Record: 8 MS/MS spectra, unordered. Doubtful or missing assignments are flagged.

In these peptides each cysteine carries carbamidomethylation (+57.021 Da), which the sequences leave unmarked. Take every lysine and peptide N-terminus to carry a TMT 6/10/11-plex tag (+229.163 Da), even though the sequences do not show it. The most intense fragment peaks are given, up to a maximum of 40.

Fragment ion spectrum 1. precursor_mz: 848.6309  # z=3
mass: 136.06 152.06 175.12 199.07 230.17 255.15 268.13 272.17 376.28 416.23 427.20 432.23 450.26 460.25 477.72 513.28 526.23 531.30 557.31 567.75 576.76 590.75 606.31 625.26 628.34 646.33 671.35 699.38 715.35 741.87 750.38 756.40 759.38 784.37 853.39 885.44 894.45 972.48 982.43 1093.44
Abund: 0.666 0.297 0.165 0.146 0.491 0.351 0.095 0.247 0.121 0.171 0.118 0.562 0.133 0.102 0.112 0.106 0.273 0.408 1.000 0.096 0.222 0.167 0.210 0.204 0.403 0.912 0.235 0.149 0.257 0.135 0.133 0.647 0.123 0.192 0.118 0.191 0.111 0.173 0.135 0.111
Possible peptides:
1. SDVDS(ph)S(ph)S(ph)ES(ph)ESEGAAPSTPR, 80%
2. SDVDS(ph)S(ph)SES(ph)ES(ph)EGAAPSTPR, 5%
Localization is not certain.
Matched peaks (top candidate): 557.31 y5, 646.33 b4, 756.40 y8, 432.23 b2, 230.17 whole tag, 531.30 b3, 628.34 y6, 255.15 y2-NH3, 715.35 b5-H3PO4, 272.17 y2, 885.44 y9, 972.48 y10, 175.12 y1, 699.38 y7, 460.25 y4

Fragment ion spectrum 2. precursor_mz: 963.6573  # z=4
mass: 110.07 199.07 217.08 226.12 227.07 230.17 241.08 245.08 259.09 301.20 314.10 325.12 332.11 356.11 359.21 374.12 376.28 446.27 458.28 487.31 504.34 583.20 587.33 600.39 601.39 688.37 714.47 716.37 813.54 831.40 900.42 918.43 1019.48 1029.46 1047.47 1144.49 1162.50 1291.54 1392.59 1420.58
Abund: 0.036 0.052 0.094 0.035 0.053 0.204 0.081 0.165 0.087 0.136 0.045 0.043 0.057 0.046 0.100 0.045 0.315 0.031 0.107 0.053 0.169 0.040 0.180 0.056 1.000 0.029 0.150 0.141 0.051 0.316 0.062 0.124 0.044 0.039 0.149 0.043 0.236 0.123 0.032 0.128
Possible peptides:
1. EVEEDSEDEEMSEDEDDS(ph)SGEEEVVIPQK, 35%
2. EVEEDSEDEEMSEDEDDSS(ph)GEEEVVIPQK, 35%
3. EVEEDSEDEEMS(ph)EDEDDSSGEEEVVIPQK, 30%
Localization is not certain.
Matched peaks (top candidate): 601.39 y3, 831.40 b5, 376.28 y1, 1162.50 b8, 230.17 whole tag, 587.33 b3, 504.34 y2, 245.08 internal-ED, 714.47 y4, 1047.47 b7, 716.37 b4, 301.20 y3(2+), 1420.58 b10, 918.43 b6, 1291.54 b9, 458.28 b2, 359.21 b1, 217.08 internal-SE, 259.09 internal-EE, 241.08 internal-EE-H2O, 900.42 b6-H2O, 332.11 internal-EDS, 227.07 internal-ED-H2O, 487.31 y2-NH3, 199.07 internal-SE-H2O, 813.54 y5, 356.11 internal-EED-H2O, 314.10 internal-EDS-H2O, 374.12 internal-EED, 1019.48 a7, 1144.49 b8-H2O, 1029.46 b7-H2O, 226.12 internal-PQ, 1392.59 a10, 688.37 a4

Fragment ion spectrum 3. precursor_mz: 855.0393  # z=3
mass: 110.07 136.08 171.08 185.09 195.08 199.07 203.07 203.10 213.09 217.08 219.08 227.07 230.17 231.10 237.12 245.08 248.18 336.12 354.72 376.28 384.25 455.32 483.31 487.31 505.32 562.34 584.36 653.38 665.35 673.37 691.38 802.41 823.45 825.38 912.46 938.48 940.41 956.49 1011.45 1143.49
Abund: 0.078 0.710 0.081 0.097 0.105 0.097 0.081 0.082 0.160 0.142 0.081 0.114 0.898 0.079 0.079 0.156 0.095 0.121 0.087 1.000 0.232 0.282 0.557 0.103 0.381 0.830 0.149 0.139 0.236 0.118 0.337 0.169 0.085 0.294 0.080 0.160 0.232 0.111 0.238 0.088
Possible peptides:
1. PGVTS(ph)TSDSEDEDDQEGEK, 45%
2. PGVTSTS(ph)DSEDEDDQEGEK, 25%
3. PGVTST(ph)SDSEDEDDQEGEK, 15%
4. PGVTSTSDS(ph)EDEDDQEGEK, 10%
Localization is not certain.
Matched peaks (top candidate): 376.28 y1, 230.17 whole tag, 562.34 y3, 483.31 b3, 505.32 y2, 691.38 y4, 455.32 a3, 384.25 b2, 802.41 y5-NH3, 245.08 internal-ED, 584.36 b4, 217.08 internal-SE, 653.38 b5-H3PO4, 673.37 y4-H2O, 227.07 internal-ED-H2O, 956.49 b8-H3PO4, 487.31 y2-H2O, 199.07 internal-SE-H2O, 203.07 internal-SD

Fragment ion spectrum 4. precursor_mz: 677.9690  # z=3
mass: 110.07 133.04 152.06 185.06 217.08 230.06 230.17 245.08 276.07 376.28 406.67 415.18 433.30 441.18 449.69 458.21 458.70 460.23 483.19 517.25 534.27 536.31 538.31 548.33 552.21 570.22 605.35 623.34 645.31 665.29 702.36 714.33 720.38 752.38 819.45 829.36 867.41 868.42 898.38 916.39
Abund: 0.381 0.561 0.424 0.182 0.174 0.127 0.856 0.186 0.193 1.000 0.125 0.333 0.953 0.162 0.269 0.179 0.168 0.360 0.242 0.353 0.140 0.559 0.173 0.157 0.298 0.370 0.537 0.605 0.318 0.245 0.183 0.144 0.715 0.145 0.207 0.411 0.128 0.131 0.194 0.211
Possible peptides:
1. DDGQS(ph)DSQAVDGDGK, 95%
Matched peaks: 376.28 y1, 433.30 y2, 230.17 whole tag, 720.38 y5, 605.35 y4, 829.36 b6-H3PO4, 460.23 b2, 517.25 b3, 645.31 b4, 916.39 b7-H3PO4, 819.45 y6, 702.36 y5-H2O, 548.33 y3, 714.33 b5-H3PO4

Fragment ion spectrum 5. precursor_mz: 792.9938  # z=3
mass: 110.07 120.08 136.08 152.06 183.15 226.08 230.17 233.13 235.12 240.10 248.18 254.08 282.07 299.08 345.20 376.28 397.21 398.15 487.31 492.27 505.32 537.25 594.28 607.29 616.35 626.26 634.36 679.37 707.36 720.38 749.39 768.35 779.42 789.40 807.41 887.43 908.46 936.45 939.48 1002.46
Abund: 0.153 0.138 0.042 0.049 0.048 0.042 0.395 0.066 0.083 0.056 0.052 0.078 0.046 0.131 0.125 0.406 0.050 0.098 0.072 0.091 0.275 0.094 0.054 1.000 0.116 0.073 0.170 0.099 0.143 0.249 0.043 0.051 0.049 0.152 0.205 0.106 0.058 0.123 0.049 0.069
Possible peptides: unidentified

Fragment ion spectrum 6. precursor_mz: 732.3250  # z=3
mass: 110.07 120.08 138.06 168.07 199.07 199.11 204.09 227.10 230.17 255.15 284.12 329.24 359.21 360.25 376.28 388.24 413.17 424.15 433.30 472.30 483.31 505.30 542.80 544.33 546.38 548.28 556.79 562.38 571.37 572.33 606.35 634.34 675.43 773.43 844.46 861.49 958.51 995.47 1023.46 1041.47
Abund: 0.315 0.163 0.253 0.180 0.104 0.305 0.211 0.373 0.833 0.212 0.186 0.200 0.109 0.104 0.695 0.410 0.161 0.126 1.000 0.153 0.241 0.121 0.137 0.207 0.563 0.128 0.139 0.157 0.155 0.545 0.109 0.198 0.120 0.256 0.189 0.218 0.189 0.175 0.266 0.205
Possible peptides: no peptide assigned

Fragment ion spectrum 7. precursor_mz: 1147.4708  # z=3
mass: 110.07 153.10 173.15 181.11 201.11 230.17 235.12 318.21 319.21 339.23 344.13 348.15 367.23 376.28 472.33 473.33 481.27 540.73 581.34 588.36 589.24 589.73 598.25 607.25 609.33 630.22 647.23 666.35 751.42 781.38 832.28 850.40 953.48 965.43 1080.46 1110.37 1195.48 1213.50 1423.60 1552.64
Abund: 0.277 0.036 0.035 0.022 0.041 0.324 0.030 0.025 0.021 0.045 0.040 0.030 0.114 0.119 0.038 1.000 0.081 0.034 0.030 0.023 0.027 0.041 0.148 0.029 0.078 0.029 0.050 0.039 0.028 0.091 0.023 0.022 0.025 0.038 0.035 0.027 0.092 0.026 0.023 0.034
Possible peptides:
1. HNQGDS(ph)DDDVEEAHPMDGNDSDYDPK, 99%
Matched peaks: 473.33 y2, 230.17 whole tag, 110.07 immonium H, 598.25 b9-H3PO4(2+), 376.28 y1, 367.23 b1, 1195.48 b9-H3PO4, 781.38 b5, 481.27 b2, 609.33 b3, 647.23 b9(2+), 339.23 a1, 344.13 internal-PMD, 666.35 b4, 965.43 b7-H3PO4, 1080.46 b8-H3PO4, 540.73 b8-H3PO4(2+), 1552.64 b12-H3PO4, 581.34 a3, 235.12 internal-HP, 630.22 internal-PMDGND, 751.42 y4, 953.48 y6, 588.36 y3, 1423.60 b11-H3PO4, 850.40 b6-H3PO4

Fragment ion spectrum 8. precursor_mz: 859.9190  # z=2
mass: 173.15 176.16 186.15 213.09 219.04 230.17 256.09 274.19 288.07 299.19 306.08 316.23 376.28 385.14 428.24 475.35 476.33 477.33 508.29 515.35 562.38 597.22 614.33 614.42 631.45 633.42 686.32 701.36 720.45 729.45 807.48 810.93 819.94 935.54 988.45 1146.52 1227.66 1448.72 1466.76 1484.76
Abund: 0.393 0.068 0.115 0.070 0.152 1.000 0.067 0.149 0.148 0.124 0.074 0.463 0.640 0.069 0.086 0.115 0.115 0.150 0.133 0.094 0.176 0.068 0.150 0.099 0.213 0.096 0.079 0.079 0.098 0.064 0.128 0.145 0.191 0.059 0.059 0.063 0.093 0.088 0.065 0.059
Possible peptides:
1. S(ph)EEEQSSASVK, 99%
Matched peaks: 230.17 whole tag, 376.28 y1, 562.38 y3, 810.93 precursor-H3PO4(2+), 807.48 y6, 475.35 y2, 720.45 y5, 633.42 y4, 428.24 b2-H3PO4, 686.32 b4-H3PO4, 1146.52 b9-H3PO4, 935.54 y7, 988.45 b7-H3PO4

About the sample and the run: The sample derives from Mus musculus. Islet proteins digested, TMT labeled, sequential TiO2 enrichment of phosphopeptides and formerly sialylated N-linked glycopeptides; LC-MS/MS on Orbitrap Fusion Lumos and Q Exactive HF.